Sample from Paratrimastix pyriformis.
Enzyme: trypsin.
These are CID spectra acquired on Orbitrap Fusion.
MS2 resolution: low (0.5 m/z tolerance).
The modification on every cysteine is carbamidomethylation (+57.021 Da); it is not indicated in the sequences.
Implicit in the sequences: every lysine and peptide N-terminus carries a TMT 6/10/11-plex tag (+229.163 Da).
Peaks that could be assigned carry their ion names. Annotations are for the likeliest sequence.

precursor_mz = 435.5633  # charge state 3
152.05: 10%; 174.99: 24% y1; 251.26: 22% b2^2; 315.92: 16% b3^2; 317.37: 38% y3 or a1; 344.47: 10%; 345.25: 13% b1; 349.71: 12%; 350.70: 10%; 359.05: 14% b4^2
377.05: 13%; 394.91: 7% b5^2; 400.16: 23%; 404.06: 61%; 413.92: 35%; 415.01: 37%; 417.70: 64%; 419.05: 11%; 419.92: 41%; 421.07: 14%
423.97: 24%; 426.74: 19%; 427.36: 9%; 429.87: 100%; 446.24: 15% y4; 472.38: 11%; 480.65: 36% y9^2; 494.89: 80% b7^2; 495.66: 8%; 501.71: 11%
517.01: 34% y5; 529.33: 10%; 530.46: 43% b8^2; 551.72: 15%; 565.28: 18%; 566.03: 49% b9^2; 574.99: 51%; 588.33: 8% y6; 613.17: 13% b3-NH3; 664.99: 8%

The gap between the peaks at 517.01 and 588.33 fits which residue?
Between the peaks lies a gap of 71.32, matching alanine (A), for which the residue mass is 71.04.

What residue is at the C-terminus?
The residue is arginine (R).

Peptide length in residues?
It contains 10 residues.

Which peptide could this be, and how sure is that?
DRESAAEAAR
Certainty: 99%